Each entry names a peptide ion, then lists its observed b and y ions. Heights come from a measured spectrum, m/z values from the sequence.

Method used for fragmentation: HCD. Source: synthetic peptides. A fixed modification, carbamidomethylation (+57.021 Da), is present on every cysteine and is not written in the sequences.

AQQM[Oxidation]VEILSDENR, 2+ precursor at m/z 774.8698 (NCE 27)
175.119  15 y1,
200.103  40 b2,
289.162  15 y2,
328.162  28 b3,
418.204  13 y3,
475.197  19 b4,
533.231  12 y4,
574.265  13 b5,
620.263  69 y5,
675.322  31 y11²⁺,
703.308  9 b6,
733.348  75 y6,
739.351  6 y12²⁺,
816.392  16 b7,
846.432  51 y7,
929.476  7 b8,
975.474  100 y8,
1074.543  55 y9,
1221.578  42 y10,
1349.637  27 y11

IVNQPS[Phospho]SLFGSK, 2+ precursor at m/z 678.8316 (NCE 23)
147.113  6 y1,
213.160  35 b2,
234.145  4 y2,
291.166  12 y3,
327.203  18 b3,
438.235  9 y4,
451.705  4 y8²⁺,
455.261  52 b4,
572.755  60 y10²⁺,
622.290  12 y11²⁺,
902.402  100 y8,
1030.460  4 y9,
1066.497  6 b9,
1144.503  49 y10

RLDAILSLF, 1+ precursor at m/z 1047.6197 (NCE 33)
270.192  8 b2,
385.219  100 b3,
456.257  15 b4,
569.341  9 b5,
682.425  17 b6,
769.457  17 b7,
882.541  23 b8

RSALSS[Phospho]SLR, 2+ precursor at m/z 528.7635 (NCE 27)
175.119  100 y1,
244.140  14 b2,
288.203  17 y2,
315.178  11 b3,
375.235  96 y3,
428.262  35 b4,
515.294  14 b5,
542.233  7 y4,
629.265  11 y5,
682.292  7 b6,
813.387  14 y7,
882.408  30 b8,
900.419  9 y8

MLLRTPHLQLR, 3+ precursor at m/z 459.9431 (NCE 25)
245.132  11 b2,
416.262  21 y3,
425.242  26 b7²⁺,
481.784  5 b8²⁺,
510.807  11 y8²⁺,
529.346  32 y4,
567.349  100 y9²⁺,
615.365  5 b5,
623.891  68 y10²⁺

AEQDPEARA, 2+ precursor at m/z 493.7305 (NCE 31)
201.087  15 b2,
246.156  3 y2,
272.148  19 y5²⁺,
317.193  17 y3,
329.146  2 b3,
329.661  1 y6²⁺,
444.173  2 b4,
446.236  4 y4,
543.289  100 y5,
658.315  21 y6,
786.374  24 y7,
897.406  2 b8

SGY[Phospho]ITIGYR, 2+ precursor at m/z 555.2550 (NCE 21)
145.061  14 b2,
175.119  14 y1,
338.182  8 y2,
388.090  78 b3,
395.204  100 y3,
483.228  2 y7²⁺,
501.174  44 b4,
508.288  40 y4,
511.739  22 y8²⁺,
602.222  24 b5,
609.336  80 y5,
715.306  16 b6,
722.420  51 y6,
772.328  4 b7,
935.391  6 b8,
965.449  25 y7,
1022.471  1 y8

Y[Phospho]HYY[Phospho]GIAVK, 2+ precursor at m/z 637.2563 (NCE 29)
147.113  81 y1,
246.181  35 y2,
317.218  23 y3,
381.096  53 b2,
487.324  7 y5,
514.669  7 b7²⁺,
515.742  24 y8²⁺,
544.159  12 b3,
730.354  10 y6,
787.189  10 b4,
844.210  25 b5,
893.417  44 y7,
957.294  53 b6,
1028.331  100 b7

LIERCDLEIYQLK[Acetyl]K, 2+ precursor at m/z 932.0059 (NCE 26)
147.113  22 y1,
317.218  100 y2,
430.302  44 y3,
558.361  21 y4,
717.358  16 b11²⁺,
721.424  16 y5,
787.377  36 b6,
834.508  13 y6,
1029.503  61 b8,
1142.587  87 b9,
1305.651  42 b10,
1433.709  57 b11,
1546.793  80 b12,
1716.899  22 b13

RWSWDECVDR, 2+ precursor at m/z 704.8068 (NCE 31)
175.119  100 y1,
290.146  4 y2,
343.188  4 b2,
549.245  18 y4,
616.299  8 b4,
678.288  88 y5,
731.326  84 b5,
793.315  10 y6,
860.369  27 b6,
979.394  6 y7,
1020.399  16 b7,
1066.426  24 y8,
1119.468  10 b8,
1234.495  59 b9,
1252.505  35 y9

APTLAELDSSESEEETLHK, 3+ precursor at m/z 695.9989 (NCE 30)
147.113  29 y1,
169.097  55 b2,
270.145  55 b3,
284.172  47 y2,
314.177  19 y5²⁺,
378.698  6 y6²⁺,
383.229  39 b4,
397.256  16 y3,
454.266  27 b5,
486.735  34 y8²⁺,
498.303  42 y4,
551.257  5 y9²⁺,
583.309  29 b6,
594.773  6 y10²⁺,
627.346  29 y5,
638.289  27 y11²⁺,
752.344  40 y13²⁺,
756.389  56 y6,
811.420  27 b8,
816.865  44 y14²⁺,
852.384  95 y15²⁺,
885.431  47 y7,
898.452  6 b9,
908.926  34 y16²⁺,
959.450  45 y17²⁺,
972.463  100 y8,
985.484  6 b10,
1007.976  5 y18²⁺,
1101.506  31 y9,
1114.526  6 b11,
1188.538  26 y10,
1275.570  26 y11,
1390.597  31 y12

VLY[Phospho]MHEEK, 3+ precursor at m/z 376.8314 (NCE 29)
147.113  57 y1,
213.160  12 b2,
271.632  9 y4²⁺,
276.155  36 y2,
337.152  6 y5²⁺,
405.198  36 y3,
456.189  8 b3,
458.667  95 y6²⁺,
515.209  71 y7²⁺,
542.257  96 y4,
673.297  95 y5,
916.327  100 y6

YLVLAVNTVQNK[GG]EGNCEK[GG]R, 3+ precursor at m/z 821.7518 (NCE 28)
175.119  9 y1,
277.155  100 b2,
376.223  36 b3,
417.257  8 y2,
489.307  6 b4,
560.344  10 b5,
624.791  4 y8²⁺,
659.413  3 b6,
681.813  6 y9²⁺,
706.330  8 y4,
745.842  7 y10²⁺,
795.376  13 y11²⁺,
820.373  7 y5,
845.900  14 y12²⁺,
877.394  29 y6,
902.921  44 y13²⁺,
952.456  53 y14²⁺,
987.974  83 y15²⁺,
1006.437  22 y7,
1044.516  78 y16²⁺,
1094.050  48 y17²⁺,
1150.592  4 y18²⁺,
1248.575  9 y8,
1362.618  14 y9,
1490.677  16 y10,
1589.745  3 y11

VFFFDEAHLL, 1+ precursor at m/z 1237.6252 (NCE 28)
245.186  1 y2,
247.144  3 b2,
382.245  51 y3,
394.213  5 b3,
453.282  16 y4,
541.281  1 b4,
582.325  12 y5,
656.308  4 b5,
697.352  9 y6,
785.350  8 b6,
844.420  8 y7,
856.388  21 b7,
991.488  10 y8,
993.446  98 b8,
1106.531  100 b9,
1138.557  2 y9